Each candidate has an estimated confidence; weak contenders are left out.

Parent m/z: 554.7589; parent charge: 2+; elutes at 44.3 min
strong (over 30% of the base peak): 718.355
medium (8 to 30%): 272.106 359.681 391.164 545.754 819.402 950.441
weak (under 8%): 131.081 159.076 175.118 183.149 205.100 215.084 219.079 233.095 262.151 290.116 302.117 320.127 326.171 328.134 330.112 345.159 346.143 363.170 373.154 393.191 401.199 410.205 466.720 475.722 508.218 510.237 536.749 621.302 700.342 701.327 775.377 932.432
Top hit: ASMTPIDMSR, 0.99
Modified residues: none | Elemental formula: C44H77N13O16S2 | Precursor error: -1.8 ppm | From protein: Enhancer of mRNA-decapping protein 3 (FGENESH: predicted gene_6.145, A0A0K3CFM4) | Position in protein: 245-254 | Species: Rhodotorula toruloides | Neutral mass: 1107.503 Da
What each peak is: 175.118 is y1, 262.151 is y2, 393.191 is y3, 508.218 is y4, 621.302 is y5, 718.355 is y6, 359.681 is y6++, 819.402 is y7, 410.205 is y7++, 950.441 is y8, 475.722 is y8++, 159.076 is b2, 290.116 is b3, 391.164 is b4, 700.342 is y6-H2O, 701.327 is y6-NH3, 401.199 is y7-H2O++, 932.432 is y8-H2O, 466.720 is y8-H2O++, 510.237 is y9-H2O++, 272.106 is b3-H2O, 373.154 is b4-H2O, 131.081 is a2, 363.170 is a4, 545.754 is precursor-H2O++, 205.100 is int(MT-CO), 215.084 is int(MT-H2O), 219.079 is int(SM), 233.095 is int(MT), 302.117 is int(SMT-H2O), 320.127 is int(SMT), 326.171 is int(PID)

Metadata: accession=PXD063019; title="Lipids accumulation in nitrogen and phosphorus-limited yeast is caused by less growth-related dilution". Species in the dataset: Yarrowia lipolytica and Rhodotorula toruloides. Cleaved with trypsin. Fragmentation was done with HCD.